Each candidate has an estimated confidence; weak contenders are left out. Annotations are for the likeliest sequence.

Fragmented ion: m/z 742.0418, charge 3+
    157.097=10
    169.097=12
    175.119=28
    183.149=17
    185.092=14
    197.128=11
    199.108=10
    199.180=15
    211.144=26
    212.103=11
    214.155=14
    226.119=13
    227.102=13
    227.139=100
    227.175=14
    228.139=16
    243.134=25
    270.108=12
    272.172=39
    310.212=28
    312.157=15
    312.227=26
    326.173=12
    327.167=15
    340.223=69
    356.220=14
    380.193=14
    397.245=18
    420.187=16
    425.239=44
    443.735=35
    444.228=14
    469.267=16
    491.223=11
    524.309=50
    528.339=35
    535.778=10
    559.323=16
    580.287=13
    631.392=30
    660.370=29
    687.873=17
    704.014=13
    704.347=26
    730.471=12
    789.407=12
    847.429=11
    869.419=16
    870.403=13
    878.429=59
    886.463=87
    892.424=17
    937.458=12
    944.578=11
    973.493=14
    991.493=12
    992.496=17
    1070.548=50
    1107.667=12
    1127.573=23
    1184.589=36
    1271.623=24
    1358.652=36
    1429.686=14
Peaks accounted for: 175.119 [y1+], 272.172 [y2+], 559.323 [y5+], 660.370 [y6+], 789.407 [y7+], 886.463 [y8+], 443.735 [y8++], 973.493 [y9+], 1070.548 [y10+], 535.778 [y10++], 1127.573 [y11+], 1184.589 [y12+], 1271.623 [y13+], 1358.652 [y14+], 1429.686 [y15+], 878.429 [y19++], 227.139 [b2+], 340.223 [b3+], 469.267 [b4+], 312.227 [a3+], 157.097 [internal PS-CO], 169.097 [internal PA], 183.149 [internal LP-CO], 185.092 [internal PS], 199.108 [internal EP-CO], 199.180 [internal LI-CO], 211.144 [internal LP], 212.103 [internal GGP], 226.119 [internal PAG], 227.102 [internal EP], 227.175 [internal LI], 243.134 [internal IE], 327.167 [internal PAGT], 356.220 [internal LIE]
Leading candidate: [+42.0106]-ALIEPAGTASSGGPSPETSSLPR
Certainty: 99%
Alternatives: none in contention
Mods: acetylation on the N-terminus | Molecular formula: C94H154N26O36 | Explained intensity: 63% | Bond coverage: 16 of 22 | Taxon: Ectocarpus siliculosus | Precursor neutral mass: 2223.104 Da

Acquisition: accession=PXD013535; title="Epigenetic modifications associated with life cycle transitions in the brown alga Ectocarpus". The sample analysed here came from Ectocarpus siliculosus. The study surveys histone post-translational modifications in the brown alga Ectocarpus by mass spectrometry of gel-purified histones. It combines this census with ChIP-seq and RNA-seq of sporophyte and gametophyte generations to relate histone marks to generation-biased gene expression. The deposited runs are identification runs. The protease used was trypsin. Measured on Q Exactive HF-X (HCD).